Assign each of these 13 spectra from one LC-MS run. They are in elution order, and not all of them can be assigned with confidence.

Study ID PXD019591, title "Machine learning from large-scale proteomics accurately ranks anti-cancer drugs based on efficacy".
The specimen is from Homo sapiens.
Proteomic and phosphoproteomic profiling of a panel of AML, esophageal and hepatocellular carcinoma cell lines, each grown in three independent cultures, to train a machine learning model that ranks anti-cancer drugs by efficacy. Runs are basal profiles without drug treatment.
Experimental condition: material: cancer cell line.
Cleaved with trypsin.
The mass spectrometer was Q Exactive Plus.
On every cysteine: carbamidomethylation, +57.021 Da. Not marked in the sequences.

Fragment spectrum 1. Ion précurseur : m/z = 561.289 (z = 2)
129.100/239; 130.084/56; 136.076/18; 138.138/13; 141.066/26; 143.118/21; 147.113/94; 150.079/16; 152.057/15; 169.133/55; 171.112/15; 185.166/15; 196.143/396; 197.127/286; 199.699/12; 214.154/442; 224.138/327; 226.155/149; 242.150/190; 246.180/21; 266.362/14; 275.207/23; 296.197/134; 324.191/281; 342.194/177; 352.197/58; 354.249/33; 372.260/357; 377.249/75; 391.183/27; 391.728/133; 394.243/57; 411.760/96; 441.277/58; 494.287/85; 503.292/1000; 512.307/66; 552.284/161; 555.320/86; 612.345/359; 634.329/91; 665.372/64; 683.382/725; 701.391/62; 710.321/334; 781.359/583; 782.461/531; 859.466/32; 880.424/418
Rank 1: QLVAGNS[+79.9663]PKK, probability 0.99
Theoretical neutral mass: 1120.5642 Da
Backbone bonds with an ion: 6 of 9
Species: Homo sapiens
Order not shown by the fragments: Q1-L2, G5-S7
What each peak is: y1-NH3 130.08, VA-CO internal 143.12, y1 147.11, VA internal 171.11, a2 214.15, b2-H2O 224.14, PK internal 226.16, b2 242.15, y2 275.21, b3-NH3 324.19, y7-H3PO4 2+ 342.19, y3-H2O 354.25, y3 372.26, y7 2+ 391.18, y8-H3PO4 2+ 391.73, b4-H2O 394.24, y4-H3PO4 441.28, parent-H2O 2+ 552.28, y5-H3PO4 555.32, y6-H3PO4 612.35, y7-H3PO4 683.38, y6 710.32, y7 781.36, y8 880.42

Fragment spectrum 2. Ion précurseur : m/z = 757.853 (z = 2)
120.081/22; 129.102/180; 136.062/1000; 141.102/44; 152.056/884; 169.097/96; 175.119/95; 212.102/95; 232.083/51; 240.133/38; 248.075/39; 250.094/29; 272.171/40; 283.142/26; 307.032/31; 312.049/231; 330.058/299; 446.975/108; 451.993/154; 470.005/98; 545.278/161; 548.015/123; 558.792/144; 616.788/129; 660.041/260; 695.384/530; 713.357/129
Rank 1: APNPTATS[+79.9663]PPASAPR, probability 0.60; or APNPTAT[+79.9663]SPPASAPR, probability 0.15; or APNPT[+79.9663]ATSPPASAPR, probability 0.10
Species: Homo sapiens
What each peak is (top candidate): a2 141.10, b2 169.10, y1 175.12, y2 272.17, b3 283.14, y12 2+ 616.79, y7 695.38

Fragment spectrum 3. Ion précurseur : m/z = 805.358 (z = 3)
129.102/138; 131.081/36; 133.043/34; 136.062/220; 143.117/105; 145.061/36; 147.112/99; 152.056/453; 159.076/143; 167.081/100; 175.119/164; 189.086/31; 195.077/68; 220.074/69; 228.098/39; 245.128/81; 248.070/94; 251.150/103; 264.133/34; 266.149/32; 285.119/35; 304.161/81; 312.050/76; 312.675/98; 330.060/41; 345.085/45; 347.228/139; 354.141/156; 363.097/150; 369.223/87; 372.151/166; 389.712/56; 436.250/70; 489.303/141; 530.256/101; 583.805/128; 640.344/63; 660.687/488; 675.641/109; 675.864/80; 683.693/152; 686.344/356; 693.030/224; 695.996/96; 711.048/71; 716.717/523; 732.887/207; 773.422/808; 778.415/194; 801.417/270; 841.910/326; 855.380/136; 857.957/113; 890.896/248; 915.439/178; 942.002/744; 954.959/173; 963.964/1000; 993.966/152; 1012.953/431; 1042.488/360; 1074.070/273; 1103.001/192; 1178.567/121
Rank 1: TGSGSPFAGNS[+79.9663]PAREGEQDAASLK, probability 0.90
Theoretical neutral mass: 2413.0547 Da
Backbone bonds with an ion: 8 of 23
Species: Homo sapiens
Order not shown by the fragments: T1-G2, S3-S5, P6-F7, G9-S11, P12-D19, S22-L23
What each peak is: y1-H2O 129.10, a2 131.08, y1 147.11, b2 159.08, b3-H2O 228.10, b4-H2O 285.12, y3 347.23, b5-H2O 372.15, y5 489.30, y13 2+ 686.34, y17-H3PO4 2+ 841.91, y16 2+ 855.38, y17 2+ 890.90, y18-H3PO4 2+ 915.44, y19-H3PO4 2+ 963.96, y19 2+ 1012.95

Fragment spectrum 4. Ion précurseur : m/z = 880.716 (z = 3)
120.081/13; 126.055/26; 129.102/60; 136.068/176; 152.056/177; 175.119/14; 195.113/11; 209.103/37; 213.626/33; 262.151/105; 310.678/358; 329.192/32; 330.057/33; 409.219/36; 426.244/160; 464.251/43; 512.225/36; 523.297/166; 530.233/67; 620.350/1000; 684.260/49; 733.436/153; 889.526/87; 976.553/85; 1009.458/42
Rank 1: HAASYSSDSENQGS[+79.9663]YSGVIPPPPGR, probability 0.30; or HAASYSS[+79.9663]DSENQGSYSGVIPPPPGR, probability 0.20; or HAASYS[+79.9663]SDSENQGSYSGVIPPPPGR, probability 0.20; or HAASYSSDS[+79.9663]ENQGSYSGVIPPPPGR, probability 0.15
Species: Homo sapiens
What each peak is (top candidate): y1 175.12, PP internal 195.11, b2 209.10, y4 2+ 213.63, y5 2+ 262.15, y6 2+ 310.68, y3 329.19, y4-NH3 409.22, y4 426.24, b5-H2O 512.23, y5 523.30, b5 530.23, y6 620.35, y7 733.44, y9 889.53, y10 976.55

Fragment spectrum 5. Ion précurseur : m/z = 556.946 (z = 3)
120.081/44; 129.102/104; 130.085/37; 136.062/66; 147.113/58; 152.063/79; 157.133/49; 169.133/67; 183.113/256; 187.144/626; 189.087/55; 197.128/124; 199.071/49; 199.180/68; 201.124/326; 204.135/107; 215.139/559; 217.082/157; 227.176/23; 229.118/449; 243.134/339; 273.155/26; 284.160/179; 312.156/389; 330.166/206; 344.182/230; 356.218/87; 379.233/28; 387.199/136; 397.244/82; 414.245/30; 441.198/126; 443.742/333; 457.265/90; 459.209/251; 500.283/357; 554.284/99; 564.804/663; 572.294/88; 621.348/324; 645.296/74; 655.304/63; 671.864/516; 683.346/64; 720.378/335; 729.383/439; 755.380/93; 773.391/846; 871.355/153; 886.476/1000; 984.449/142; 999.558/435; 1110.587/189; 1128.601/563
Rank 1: IDTIEIITDRQS[+79.9663]GK, probability 0.90; or IDTIEIIT[+79.9663]DRQSGK, probability 0.05
Theoretical neutral mass: 1667.8131 Da
Backbone bonds with an ion: 6 of 13
Species: Homo sapiens
Order not shown by the fragments: I1-D2, I4-E5, I7-S12
What each peak is (top candidate): y1-H2O 129.10, y1-NH3 130.09, y1 147.11, TI-CO internal 187.14, DT-CO internal 189.09, TI-H2O internal 197.13, DT-H2O internal 199.07, II-CO internal 199.18, a2 201.12, y2 204.14, TI internal 215.14, DT internal 217.08, II internal 227.18, b2 229.12, IE internal 243.13, y3-H3PO4 273.16, b3-H2O 312.16, b3 330.17, TIE internal 344.18, IEI internal 356.22, y7-H3PO4 2+ 387.20, y8-H3PO4 2+ 443.74, TIEI internal 457.27, DTIE internal 459.21, y9-H3PO4 2+ 500.28, b5-H2O 554.28, y10-H3PO4 2+ 564.80, b5 572.29, y11-H3PO4 2+ 621.35, y12-H3PO4 2+ 671.86, y13-H3PO4 2+ 729.38, y7-H3PO4 773.39, y8-H3PO4 886.48, y8 984.45, y9-H3PO4 999.56, y10-H3PO4 1128.60

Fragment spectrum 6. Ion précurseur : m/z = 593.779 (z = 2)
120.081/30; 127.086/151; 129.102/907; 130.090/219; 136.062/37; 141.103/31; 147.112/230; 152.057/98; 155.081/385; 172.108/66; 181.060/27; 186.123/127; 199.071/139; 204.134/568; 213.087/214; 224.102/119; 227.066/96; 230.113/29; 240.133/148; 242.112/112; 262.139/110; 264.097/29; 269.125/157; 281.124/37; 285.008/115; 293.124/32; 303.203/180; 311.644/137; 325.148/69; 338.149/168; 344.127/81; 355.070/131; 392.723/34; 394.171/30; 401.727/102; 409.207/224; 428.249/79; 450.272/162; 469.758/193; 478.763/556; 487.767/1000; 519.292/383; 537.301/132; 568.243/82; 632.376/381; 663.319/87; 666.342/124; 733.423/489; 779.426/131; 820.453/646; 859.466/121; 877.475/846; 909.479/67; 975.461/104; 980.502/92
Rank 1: GGPGSTLS[+79.9663]FVGK, probability 0.95; or GGPGST[+79.9663]LSFVGK, probability 0.05
Theoretical neutral mass: 1185.5431 Da
Backbone bonds with an ion: 6 of 11
Species: Homo sapiens
Order not shown by the fragments: G1-P3, S5-S8
What each peak is (top candidate): immonium F 120.08, GP-CO internal 127.09, y1-H2O 129.10, y1 147.11, GP internal 155.08, y2-H2O 186.12, y2 204.13, PGS-H2O internal 224.10, PGS internal 242.11, b4 269.13, y3 303.20, b5-H2O 338.15, y4 450.27, y10-H3PO4 2+ 487.77, y5-H3PO4 519.29, y6-H3PO4 632.38, y7-H3PO4 733.42, y8-H3PO4 820.45, y9-H3PO4 877.48, y9 975.46

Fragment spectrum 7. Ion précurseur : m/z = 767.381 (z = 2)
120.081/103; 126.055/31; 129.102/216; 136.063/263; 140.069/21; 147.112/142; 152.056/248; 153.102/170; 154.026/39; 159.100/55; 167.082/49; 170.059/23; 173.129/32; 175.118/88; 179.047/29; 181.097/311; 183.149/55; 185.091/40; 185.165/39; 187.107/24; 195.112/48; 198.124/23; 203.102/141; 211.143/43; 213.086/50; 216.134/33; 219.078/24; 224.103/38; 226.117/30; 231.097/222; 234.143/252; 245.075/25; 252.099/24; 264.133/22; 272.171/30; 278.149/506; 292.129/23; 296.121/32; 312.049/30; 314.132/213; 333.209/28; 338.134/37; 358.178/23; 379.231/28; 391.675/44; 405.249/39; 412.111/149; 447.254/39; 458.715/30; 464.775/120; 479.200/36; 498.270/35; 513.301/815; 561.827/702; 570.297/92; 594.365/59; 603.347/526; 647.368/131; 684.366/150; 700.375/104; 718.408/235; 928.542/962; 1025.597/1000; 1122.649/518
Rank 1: TET[+79.9663]PPPLASLNVSK, probability 0.99
Theoretical neutral mass: 1532.7487 Da
Backbone bonds with an ion: 10 of 13
Species: Homo sapiens
Order not shown by the fragments: T1-E2, P6-L7, S9-L10
What each peak is: y1-H2O 129.10, y1 147.11, PL-CO internal 183.15, VS internal 187.11, PP internal 195.11, a2 203.10, PL internal 211.14, b2-H2O 213.09, y2-H2O 216.13, b2 231.10, y2 234.14, b3-H3PO4 314.13, y3 333.21, PPLA internal 379.23, PPPL internal 405.25, b3 412.11, y4 447.25, y9 2+ 464.78, y10 2+ 513.30, y11 2+ 561.83, y12-H3PO4 2+ 603.35, y6 647.37, y7 718.41, y9 928.54, y10 1025.60, y11 1122.65

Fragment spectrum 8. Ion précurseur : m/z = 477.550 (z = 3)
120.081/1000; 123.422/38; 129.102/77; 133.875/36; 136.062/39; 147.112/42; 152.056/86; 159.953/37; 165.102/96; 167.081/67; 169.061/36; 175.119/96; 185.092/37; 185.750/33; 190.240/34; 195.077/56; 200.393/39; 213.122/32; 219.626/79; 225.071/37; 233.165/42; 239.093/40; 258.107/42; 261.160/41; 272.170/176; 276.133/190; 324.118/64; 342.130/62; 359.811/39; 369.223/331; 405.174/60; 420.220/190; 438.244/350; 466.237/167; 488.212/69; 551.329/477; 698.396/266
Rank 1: FQETEFLS[+79.9663]PPR, probability 0.95
Theoretical neutral mass: 1429.6279 Da
Backbone bonds with an ion: 5 of 10
Species: Homo sapiens
Order not shown by the fragments: F1-Q2, T4-S8
What each peak is: immonium F 120.08, y1 175.12, y4-H3PO4 2+ 219.63, FL-CO internal 233.17, QE internal 258.11, FL internal 261.16, y2 272.17, b2 276.13, y3 369.22, b3 405.17, y4-H3PO4 438.24, b4-H2O 488.21, y5-H3PO4 551.33, y6-H3PO4 698.40

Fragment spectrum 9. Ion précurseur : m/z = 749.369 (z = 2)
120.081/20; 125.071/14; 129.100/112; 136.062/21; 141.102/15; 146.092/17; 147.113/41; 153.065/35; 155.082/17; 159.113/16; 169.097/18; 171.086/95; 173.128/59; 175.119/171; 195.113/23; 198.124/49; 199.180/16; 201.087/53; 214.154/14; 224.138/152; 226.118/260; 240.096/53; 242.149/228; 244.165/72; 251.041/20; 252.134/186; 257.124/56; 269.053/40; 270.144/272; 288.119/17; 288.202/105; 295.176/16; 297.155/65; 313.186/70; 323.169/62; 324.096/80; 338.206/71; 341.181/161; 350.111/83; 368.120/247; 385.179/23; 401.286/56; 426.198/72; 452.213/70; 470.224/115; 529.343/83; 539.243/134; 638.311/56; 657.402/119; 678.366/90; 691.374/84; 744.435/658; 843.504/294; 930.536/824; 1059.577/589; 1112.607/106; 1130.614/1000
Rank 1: S[+79.9663]TVAESVSQQILR, probability 0.80; or ST[+79.9663]VAESVSQQILR, probability 0.15
Species: Homo sapiens
What each peak is (top candidate): y1 175.12, AE internal 201.09, QI-CO internal 214.15, QI internal 242.15, b2-H2O 251.04, QQ internal 257.12, b2 269.05, b3-H3PO4 270.14, AES internal 288.12, y2 288.20, b4-H3PO4 341.18, b3-H2O 350.11, b3 368.12, y3 401.29, b5-H3PO4 470.22, y4 529.34, y5 657.40, y6 744.44, y7 843.50, y8 930.54, y9 1059.58, y10-H2O 1112.61, y10 1130.61

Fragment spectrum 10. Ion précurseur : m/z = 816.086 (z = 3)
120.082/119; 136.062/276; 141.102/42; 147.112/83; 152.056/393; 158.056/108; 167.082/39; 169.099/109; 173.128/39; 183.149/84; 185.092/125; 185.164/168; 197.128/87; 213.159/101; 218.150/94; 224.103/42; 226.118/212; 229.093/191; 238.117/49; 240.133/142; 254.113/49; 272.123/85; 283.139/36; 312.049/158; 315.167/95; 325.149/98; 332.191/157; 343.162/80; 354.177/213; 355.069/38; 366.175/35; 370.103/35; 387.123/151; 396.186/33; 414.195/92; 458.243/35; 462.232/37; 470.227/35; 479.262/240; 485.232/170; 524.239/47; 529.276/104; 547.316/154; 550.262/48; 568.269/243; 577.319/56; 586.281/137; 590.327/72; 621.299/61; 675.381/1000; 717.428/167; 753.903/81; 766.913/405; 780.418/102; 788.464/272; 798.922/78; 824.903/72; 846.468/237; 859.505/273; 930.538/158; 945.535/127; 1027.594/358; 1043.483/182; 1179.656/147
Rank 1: VLPSSAAATPQQTS[+79.9663]PAALPVFNAK, probability 0.70; or VLPSSAAATPQQT[+79.9663]SPAALPVFNAK, probability 0.20
Species: Homo sapiens
What each peak is (top candidate): immonium F 120.08, y1 147.11, a2 185.16, b2 213.16, y2 218.15, y4 2+ 240.13, PSS-H2O internal 254.11, PSS internal 272.12, y3-NH3 315.17, y3 332.19, PSSA internal 343.16, PQQ internal 354.18, PSSAA internal 414.20, y4-NH3 462.23, y4 479.26, PSSAAA internal 485.23, PVFNA internal 529.28, y6 675.38, b9-H2O 780.42, y7 788.46, y15 2+ 824.90, y8 859.51, y9 930.54, y10 1027.59

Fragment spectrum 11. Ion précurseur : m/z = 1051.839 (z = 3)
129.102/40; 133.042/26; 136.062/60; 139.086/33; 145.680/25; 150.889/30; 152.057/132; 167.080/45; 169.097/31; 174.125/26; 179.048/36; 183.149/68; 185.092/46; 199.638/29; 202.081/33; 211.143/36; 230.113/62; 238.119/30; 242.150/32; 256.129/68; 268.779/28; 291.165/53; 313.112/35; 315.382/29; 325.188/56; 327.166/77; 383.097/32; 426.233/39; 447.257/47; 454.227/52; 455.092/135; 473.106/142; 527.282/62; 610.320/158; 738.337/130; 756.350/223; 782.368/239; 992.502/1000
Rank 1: SNT[+79.9663]PTSSVPSAAVTPLNESLQPLGDYGVGSK, probability 0.60; or SNTPTSSVPSAAVT[+79.9663]PLNESLQPLGDYGVGSK, probability 0.05; or SNTPTSS[+79.9663]VPSAAVTPLNESLQPLGDYGVGSK, probability 0.05
What each peak is (top candidate): y1-H2O 129.10, PS-H2O internal 167.08, PL-CO internal 183.15, PS internal 185.09, b2 202.08, PL internal 211.14, SAA internal 230.11, PSA-H2O internal 238.12, LQ internal 242.15, PSA internal 256.13, y3 291.17, PLN internal 325.19, PSAA internal 327.17, b3 383.10, TPLN internal 426.23, y5 447.26, PLNE internal 454.23, PSAAVT internal 527.28, y6 610.32, b8-H3PO4 756.35, y8 782.37, y10 992.50

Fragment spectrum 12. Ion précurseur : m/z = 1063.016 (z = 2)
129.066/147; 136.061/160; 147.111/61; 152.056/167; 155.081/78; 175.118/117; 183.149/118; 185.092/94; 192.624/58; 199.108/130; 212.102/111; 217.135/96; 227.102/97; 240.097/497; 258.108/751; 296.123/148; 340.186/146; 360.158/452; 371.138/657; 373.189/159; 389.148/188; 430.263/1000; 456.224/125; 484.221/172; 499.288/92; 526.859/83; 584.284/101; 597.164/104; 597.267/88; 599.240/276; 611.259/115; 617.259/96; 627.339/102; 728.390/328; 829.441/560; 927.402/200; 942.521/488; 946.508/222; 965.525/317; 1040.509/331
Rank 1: EQMIDLQNLLTTQS[+79.9663]PSVK, probability 0.99
Theoretical neutral mass: 2124.0174 Da
Backbone bonds with an ion: 8 of 17
Species: Homo sapiens
Order not shown by the fragments: E1-Q2, I4-D5, L6-L9, T11-Q13, P15-V17
What each peak is: y1 147.11, PS internal 185.09, b2-H2O 240.10, b2 258.11, MID internal 360.16, b3-H2O 371.14, QMI internal 373.19, b3 389.15, y4 430.26, b4-H2O 484.22, y5-H3PO4 499.29, y5 597.27, b5-H2O 599.24, b5 617.26, y6-H3PO4 627.34, y7-H3PO4 728.39, y8-H3PO4 829.44, y8 927.40, y9-H3PO4 942.52, y9 1040.51

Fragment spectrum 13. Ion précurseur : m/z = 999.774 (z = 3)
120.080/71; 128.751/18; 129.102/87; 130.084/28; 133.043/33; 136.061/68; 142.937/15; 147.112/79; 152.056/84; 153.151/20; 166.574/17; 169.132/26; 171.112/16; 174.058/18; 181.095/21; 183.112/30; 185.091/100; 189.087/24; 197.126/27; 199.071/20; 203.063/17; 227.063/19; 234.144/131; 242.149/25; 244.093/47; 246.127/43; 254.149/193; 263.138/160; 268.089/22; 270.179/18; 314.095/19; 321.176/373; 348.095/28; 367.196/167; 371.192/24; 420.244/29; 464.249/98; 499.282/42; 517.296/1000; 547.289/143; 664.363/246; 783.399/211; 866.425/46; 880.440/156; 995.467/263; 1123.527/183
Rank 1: [+42.0106]-AALS[+79.9663]PTFATSTQDSTCLQDSEFPVSSK, probability 0.98
Theoretical neutral mass: 2996.2998 Da
Backbone bonds with an ion: 10 of 26
Species: Homo sapiens
Order not shown by the fragments: A1-A2, L3-L17, S20-E21
What each peak is: immonium F 120.08, y1-H2O 129.10, y1-NH3 130.08, immonium C(cam) 133.04, y1 147.11, PV-CO internal 169.13, b2 185.09, TS internal 189.09, PV internal 197.13, y2 234.14, LQ internal 242.15, QD internal 244.09, a3 270.18, y3 321.18, b4-H3PO4 367.20, PVSS internal 371.19, y4 420.24, b5-H3PO4 464.25, y5-H2O 499.28, y5 517.30, y6 664.36, b8-H3PO4 783.40, y8 880.44, y9 995.47, y10 1123.53